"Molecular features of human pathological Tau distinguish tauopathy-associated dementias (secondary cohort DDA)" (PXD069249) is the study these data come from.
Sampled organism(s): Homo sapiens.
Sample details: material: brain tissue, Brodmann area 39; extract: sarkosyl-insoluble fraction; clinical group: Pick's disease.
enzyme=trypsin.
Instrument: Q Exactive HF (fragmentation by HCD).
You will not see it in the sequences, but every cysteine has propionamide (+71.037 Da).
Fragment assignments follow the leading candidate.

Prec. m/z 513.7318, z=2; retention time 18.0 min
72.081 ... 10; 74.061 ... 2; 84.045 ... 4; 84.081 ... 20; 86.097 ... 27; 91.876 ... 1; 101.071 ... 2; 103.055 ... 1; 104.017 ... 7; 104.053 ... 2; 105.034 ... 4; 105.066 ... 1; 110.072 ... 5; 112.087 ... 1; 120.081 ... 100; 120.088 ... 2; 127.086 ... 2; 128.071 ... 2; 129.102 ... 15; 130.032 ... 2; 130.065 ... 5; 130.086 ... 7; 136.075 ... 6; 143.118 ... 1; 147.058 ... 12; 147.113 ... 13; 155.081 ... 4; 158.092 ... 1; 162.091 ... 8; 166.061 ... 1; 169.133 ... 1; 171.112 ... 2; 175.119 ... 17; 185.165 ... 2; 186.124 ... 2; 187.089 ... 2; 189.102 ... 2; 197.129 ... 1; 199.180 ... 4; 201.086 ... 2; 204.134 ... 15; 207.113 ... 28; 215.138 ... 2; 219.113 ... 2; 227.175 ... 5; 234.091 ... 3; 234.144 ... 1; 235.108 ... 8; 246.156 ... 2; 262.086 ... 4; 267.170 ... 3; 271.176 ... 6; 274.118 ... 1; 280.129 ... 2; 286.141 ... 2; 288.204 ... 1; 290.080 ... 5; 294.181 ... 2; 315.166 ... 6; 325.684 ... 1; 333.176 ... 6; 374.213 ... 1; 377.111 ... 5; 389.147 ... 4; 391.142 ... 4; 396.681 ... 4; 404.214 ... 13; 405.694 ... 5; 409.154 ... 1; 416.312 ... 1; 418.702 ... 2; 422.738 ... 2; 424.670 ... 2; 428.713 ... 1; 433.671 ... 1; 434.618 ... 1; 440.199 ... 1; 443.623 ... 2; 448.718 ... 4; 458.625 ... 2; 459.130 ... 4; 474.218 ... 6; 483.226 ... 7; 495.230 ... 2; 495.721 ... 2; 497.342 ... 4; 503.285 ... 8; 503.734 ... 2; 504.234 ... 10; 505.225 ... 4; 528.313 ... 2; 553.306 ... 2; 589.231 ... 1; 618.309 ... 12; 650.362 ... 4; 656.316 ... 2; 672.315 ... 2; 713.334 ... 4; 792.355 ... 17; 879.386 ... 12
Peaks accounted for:
72.08 imm V
84.05 imm E-H2O
84.08 imm K-NH3
120.08 imm F
129.10 y1-H2O
130.09 y1-NH3
143.12 int VA-CO
147.11 y1
171.11 int VA
186.12 y2-H2O
201.09 int AE
204.13 y2
207.11 a2
234.09 int SC-CO
235.11 b2
262.09 int SC
286.14 int DVA
290.08 int CD
315.17 y3-H2O
333.18 y3
377.11 int SCD
389.15 int CDV
391.14 b3-H2O
396.68 y7^2
404.21 y4
409.15 b3
440.20 y8^2
503.29 y5
618.31 y6
792.36 y7
879.39 y8
Hits:
1. FSCDVAEGK 99%
Modifications: only the fixed ones | Molecular formula: C43H67N11O16S | Monoisotopic mass: 1025.4488 Da | Error: +0.2 ppm | Share of listed intensity explained: 59% | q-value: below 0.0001 | Source protein: Glycogen debranching enzyme (AGL, P35573) | Taxon: Homo sapiens | Observed mass: 1025.449 Da | Residues whose order the peaks leave open: none